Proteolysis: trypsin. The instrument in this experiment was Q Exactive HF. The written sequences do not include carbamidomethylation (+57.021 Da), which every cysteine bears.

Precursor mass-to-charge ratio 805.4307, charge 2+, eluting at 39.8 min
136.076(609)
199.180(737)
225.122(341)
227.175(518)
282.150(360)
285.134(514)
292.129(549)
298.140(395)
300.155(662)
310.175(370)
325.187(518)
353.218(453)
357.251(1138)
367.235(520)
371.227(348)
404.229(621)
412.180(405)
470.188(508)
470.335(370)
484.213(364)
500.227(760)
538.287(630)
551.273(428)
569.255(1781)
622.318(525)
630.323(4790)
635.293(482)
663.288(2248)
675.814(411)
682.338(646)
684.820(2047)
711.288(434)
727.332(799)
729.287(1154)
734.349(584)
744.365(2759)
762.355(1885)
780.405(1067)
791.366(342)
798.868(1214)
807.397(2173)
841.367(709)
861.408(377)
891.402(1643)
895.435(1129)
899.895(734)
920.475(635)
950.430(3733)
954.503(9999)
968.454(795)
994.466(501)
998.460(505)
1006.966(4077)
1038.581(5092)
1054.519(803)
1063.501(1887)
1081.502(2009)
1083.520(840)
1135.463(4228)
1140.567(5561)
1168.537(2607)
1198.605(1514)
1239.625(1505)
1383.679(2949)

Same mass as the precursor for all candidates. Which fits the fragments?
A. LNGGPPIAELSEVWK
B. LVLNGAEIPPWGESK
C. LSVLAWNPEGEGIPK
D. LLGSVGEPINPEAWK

Option D, LLGSVGEPINPEAWK.

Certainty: confident, 99%
Labelled peaks: 199.18 -> a_2, 227.18 -> b_2, 298.14 -> int(PEA), 325.19 -> int(PIN), 353.22 -> b_4-18, 371.23 -> b_4, 404.23 -> y_3, 412.18 -> int(NPEA), 622.32 -> int(PINPEA), 630.32 -> y_5, 727.33 -> y_6-17, 744.37 -> y_6, 954.50 -> y_8, 1140.57 -> y_10, 1239.63 -> y_11, 1383.68 -> y_13